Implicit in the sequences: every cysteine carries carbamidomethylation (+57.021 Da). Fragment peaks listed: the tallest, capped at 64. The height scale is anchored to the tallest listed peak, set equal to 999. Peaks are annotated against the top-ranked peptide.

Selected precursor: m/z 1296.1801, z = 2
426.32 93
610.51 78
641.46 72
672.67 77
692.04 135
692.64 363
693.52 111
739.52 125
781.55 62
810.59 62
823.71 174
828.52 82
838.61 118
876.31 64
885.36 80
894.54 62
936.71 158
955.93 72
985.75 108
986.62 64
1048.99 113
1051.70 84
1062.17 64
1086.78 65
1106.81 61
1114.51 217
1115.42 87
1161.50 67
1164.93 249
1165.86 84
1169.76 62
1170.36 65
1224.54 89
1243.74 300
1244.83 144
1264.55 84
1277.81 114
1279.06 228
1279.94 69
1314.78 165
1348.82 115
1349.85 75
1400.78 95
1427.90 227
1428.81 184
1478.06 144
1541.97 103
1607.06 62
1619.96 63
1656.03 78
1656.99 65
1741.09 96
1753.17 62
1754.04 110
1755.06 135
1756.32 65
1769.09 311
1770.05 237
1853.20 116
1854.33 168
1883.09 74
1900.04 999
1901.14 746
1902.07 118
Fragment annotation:
- b4, 426.32
- b6, 610.51
- y6, 692.64
- y6 M+1, 693.52
- b7, 739.52
- a8, 810.59
- y7, 823.71
- b15++, 828.52
- b8, 838.61
- b16++, 885.36
- y8, 936.71
- b9, 985.75
- b9 M+1, 986.62
- a10, 1086.78
- b10, 1114.51
- b10 M+1, 1115.42
- y10, 1164.93
- y10 M+1, 1165.86
- b21++, 1169.76
- y21++, 1224.54
- b11, 1243.74
- b11 M+1, 1244.83
- y11, 1277.81
- b12, 1314.78
- y12, 1348.82
- y12 M+1, 1349.85
- b13, 1427.90
- b13 M+1, 1428.81
- y13, 1478.06
- b14, 1541.97
- y14, 1607.06
- b15, 1656.03
- b15 M+1, 1656.99
- a16, 1741.09
- y15, 1754.04
- y15 M+1, 1755.06
- b16, 1769.09
- b16 M+1, 1770.05
- y16, 1853.20
- b17-NH3, 1883.09
- b17, 1900.04
- b17 M+1, 1901.14
Interpretation: SGR[Label:13C(6)15N(4)]DALEVFEEAINNIMPVLEVK[Label:13C(6)15N(2)]
Estimated probability: 99%
Modifications: a heavy SILAC label on R3 and a heavy SILAC label on K23 | Chemical formula: C101[13C]12H185N23[15N]6O37S | Explained intensity: 78% | Bonds covered: 15 of 22 | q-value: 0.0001 | Organism: Staphylococcus aureus | Neutral mass: 2590.346 Da | Order taken from the database: S1-G2, R3-D4, A5-L6, P18-E21, V22-K23

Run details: Sample organism: Staphylococcus aureus subsp. aureus str. Newman. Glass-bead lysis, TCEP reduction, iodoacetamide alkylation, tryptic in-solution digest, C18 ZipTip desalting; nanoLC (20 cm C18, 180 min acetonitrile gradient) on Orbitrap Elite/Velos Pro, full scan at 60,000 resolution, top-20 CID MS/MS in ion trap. Digestion was done with trypsin. Method used for fragmentation: CID. Fragment tolerance: 0.5 m/z.